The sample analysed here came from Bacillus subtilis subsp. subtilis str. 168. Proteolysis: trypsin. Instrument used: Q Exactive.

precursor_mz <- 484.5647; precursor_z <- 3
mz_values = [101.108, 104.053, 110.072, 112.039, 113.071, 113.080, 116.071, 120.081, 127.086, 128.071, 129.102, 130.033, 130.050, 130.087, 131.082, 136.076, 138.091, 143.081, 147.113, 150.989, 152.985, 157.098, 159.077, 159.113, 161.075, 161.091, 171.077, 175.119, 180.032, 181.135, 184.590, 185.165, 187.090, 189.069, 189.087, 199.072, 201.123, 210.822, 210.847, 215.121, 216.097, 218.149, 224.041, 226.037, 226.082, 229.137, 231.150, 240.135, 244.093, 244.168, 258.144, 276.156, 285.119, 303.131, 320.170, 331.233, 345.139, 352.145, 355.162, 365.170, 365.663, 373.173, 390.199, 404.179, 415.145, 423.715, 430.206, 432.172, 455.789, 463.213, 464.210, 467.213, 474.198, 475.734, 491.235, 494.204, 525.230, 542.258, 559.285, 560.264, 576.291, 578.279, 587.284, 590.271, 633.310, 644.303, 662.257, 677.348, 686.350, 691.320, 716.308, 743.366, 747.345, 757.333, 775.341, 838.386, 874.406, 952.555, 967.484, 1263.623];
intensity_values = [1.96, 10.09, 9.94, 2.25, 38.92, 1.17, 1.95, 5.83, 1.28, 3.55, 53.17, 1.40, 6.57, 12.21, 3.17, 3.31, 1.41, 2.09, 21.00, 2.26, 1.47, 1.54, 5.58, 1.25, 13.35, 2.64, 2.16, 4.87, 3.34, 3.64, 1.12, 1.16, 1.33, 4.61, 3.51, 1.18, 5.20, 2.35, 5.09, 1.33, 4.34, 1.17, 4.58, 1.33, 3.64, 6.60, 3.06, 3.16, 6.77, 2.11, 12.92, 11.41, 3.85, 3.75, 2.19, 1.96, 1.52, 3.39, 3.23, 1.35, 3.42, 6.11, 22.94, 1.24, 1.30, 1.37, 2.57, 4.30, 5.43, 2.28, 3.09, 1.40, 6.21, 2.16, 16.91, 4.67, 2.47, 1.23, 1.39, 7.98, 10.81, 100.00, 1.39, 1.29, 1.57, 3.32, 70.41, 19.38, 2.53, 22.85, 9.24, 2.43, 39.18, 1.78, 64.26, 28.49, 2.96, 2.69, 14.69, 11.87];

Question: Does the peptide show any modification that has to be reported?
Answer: The answer is no.

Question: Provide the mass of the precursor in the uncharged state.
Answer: First m/z − 1.00728, then × 3: 1450.672 Da.

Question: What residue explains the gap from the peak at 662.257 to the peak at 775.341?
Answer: Measured gap 113.084 versus residue mass 113.084: a match to leucine or isoleucine (L/I).

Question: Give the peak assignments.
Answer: imm(K) (101.108); imm(M) (104.053); y(1)-H2O (129.102); y(1)-NH3 (130.087); y(1) (147.113); a(2) (161.075); int. ST-CO (161.091); int. ST-H2O (171.077); y(3)-NH3++ (187.090); b(2) (189.069); int. ST (189.087); int. TN (216.097); int. NE-H2O (226.082); int. NE (244.093); y(2)-H2O (258.144); y(2) (276.156); int. STN-H2O (285.119); int. STN (303.131); int. TNE (345.139); y(3)-NH3 (373.173); y(3) (390.199); int. STNE (432.172); int. SRDD (474.198); y(5)-H2O (560.264); y(5) (578.279); b(6) (662.257); y(6) (677.348); a(7) (747.345); b(7)-H2O (757.333); b(7) (775.341); b(8) (874.406); y(11) (1263.623)

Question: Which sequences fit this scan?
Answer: GMSRDDLVSTNEK
P(correct): 99%

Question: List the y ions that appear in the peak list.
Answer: y1, y2, y3, y5, y6 and y11.

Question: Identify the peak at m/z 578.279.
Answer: Ion y(5) is the peak at m/z 578.279: the last 5 residues (STNEK), charge 1+.